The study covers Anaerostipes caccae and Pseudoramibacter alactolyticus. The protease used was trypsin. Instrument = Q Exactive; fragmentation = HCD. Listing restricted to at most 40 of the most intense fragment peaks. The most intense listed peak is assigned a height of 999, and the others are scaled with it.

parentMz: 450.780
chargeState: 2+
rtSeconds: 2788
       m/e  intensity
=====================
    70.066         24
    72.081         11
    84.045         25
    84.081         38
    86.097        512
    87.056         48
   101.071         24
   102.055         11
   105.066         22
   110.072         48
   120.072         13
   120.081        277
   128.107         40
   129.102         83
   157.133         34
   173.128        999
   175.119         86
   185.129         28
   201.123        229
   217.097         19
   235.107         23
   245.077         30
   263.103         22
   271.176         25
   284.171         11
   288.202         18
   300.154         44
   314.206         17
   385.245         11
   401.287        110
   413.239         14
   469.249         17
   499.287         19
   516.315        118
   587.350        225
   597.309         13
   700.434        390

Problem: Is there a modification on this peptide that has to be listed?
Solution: Nope.

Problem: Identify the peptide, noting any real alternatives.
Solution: VTLAEVIR (confidence 0.95)

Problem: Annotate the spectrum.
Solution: 175.119 is y1, 288.202 is y2, 516.315 is y4, 587.350 is y5, 700.434 is y6, 201.123 is b2, 314.206 is b3, 385.245 is b4, 271.176 is y2-NH3, 499.287 is y4-NH3, 173.128 is a2, 157.133 is int. LA-CO, 185.129 is int. LA, 300.154 is int. AEV, 413.239 is int. LAEV, 72.081 is immonium V, 84.045 is immonium E-H2O, 86.097 is immonium L/I, 102.055 is immonium E

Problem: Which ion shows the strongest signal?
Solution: At m/z 173.128: a2, corresponding to the first 2 residues (VT), charge 1+, minus CO.

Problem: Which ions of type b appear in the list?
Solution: b2, b3 and b4.

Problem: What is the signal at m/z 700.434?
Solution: The ion at m/z 700.434 is y6, corresponding to the last 6 residues (LAEVIR), charge 1+.

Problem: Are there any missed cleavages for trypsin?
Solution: No missed cleavages.